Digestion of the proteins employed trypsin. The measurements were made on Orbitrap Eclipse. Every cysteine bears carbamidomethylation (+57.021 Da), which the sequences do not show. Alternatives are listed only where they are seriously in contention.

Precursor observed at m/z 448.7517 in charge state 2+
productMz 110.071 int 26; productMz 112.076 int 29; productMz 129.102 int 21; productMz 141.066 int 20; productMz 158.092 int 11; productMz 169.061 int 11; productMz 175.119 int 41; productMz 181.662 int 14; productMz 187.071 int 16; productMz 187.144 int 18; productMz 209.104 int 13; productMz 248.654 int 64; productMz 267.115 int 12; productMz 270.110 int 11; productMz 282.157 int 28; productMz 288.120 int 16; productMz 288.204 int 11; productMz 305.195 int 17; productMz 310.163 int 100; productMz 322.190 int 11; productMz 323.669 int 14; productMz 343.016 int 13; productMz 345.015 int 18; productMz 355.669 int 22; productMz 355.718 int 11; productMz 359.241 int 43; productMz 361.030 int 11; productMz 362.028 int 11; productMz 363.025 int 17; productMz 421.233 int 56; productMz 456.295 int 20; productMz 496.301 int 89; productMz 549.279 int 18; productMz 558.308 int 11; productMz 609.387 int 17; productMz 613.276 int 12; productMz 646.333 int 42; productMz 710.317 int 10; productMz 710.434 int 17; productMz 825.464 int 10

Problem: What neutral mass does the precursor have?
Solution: Neutral mass: 895.489 Da; formula: (m/z − 1.00728) × 2.

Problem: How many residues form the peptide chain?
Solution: Number of residues: 8.

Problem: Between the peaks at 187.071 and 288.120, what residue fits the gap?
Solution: Here the gap is 101.049, a match for threonine (T) with its residue mass of 101.048.

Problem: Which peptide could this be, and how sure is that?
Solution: ADTLHAIR 99%

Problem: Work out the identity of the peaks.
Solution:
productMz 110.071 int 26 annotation H immonium; productMz 112.076 int 29 annotation unknown; productMz 129.102 int 21 annotation unknown; productMz 141.066 int 20 annotation unknown; productMz 158.092 int 11 annotation y1-17; productMz 169.061 int 11 annotation b2-18; productMz 175.119 int 41 annotation y1; productMz 181.662 int 14 annotation unknown; productMz 187.071 int 16 annotation b2; productMz 187.144 int 18 annotation unknown; productMz 209.104 int 13 annotation int. HA; productMz 248.654 int 64 annotation y4^2; productMz 267.115 int 12 annotation unknown; productMz 270.110 int 11 annotation b3-18; productMz 282.157 int 28 annotation unknown; productMz 288.120 int 16 annotation b3; productMz 288.204 int 11 annotation y2; productMz 305.195 int 17 annotation y5^2; productMz 310.163 int 100 annotation unknown; productMz 322.190 int 11 annotation int. LHA; productMz 323.669 int 14 annotation unknown; productMz 343.016 int 13 annotation unknown; productMz 345.015 int 18 annotation unknown; productMz 355.669 int 22 annotation unknown; productMz 355.718 int 11 annotation y6^2; productMz 359.241 int 43 annotation y3; productMz 361.030 int 11 annotation unknown; productMz 362.028 int 11 annotation unknown; productMz 363.025 int 17 annotation unknown; productMz 421.233 int 56 annotation unknown; productMz 456.295 int 20 annotation unknown; productMz 496.301 int 89 annotation y4; productMz 549.279 int 18 annotation unknown; productMz 558.308 int 11 annotation unknown; productMz 609.387 int 17 annotation y5; productMz 613.276 int 12 annotation unknown; productMz 646.333 int 42 annotation unknown; productMz 710.317 int 10 annotation unknown; productMz 710.434 int 17 annotation y6; productMz 825.464 int 10 annotation y7

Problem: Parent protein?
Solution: FO synthase (fbiC, P9WP77), residues 271 to 278.

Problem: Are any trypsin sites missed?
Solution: Missed sites: 0.

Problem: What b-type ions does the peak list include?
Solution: b2 and b3.